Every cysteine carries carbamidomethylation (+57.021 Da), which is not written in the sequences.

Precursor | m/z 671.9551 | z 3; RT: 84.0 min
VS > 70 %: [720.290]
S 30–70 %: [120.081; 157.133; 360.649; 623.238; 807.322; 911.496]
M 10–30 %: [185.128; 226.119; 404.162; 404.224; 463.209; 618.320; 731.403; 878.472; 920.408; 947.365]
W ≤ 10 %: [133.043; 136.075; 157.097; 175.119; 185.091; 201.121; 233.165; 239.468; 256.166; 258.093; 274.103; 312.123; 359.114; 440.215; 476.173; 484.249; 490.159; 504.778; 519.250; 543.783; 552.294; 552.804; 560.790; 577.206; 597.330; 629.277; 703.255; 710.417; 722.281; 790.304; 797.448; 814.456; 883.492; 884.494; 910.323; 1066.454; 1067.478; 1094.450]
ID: AIASDMQDDFISPCGACR
Posterior probability: 0.99
Lower-ranked matches: none
Calculated mass: 2012.8390 Da
Precursor error: +2.2 ppm
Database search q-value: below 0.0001
Protein's organism: Homo sapiens
Specificity: one end was not made by the enzyme
Residues whose order the peaks leave open: A1-I2, S4-D9, G15-C17
Peak identities:
- 720.290: y6+
- 807.322: y7+
- 120.081: immonium F
- 360.649: y6++
- 157.133: a2+
- 623.238: y5+
- 463.209: y4+
- 185.128: b2+
- 404.162: y7++
- 920.408: y8+
- 175.119: y1+
- 274.103: int ASD
- 440.215: b5-H2O+
- 490.159: int DMQD
- 1067.478: y9+
- 1094.450: b10+
- 185.091: int SP
- 312.123: y5++
- 790.304: y7-NH3+
- 201.121: int IS
- 1066.454: a10+
- 258.093: int PC
- 157.097: int SP-CO
- 133.043: immonium C(cam)
- 256.166: b3+

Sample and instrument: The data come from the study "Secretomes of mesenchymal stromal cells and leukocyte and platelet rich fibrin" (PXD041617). Sample from Homo sapiens. Sample conditions: material: L-PRF conditioned medium; extract: conditioned medium, 3 kDa ultrafiltration. Digestion protease: trypsin. The peptide ions were fragmented by HCD; the mass spectrometer was LTQ Orbitrap Elite.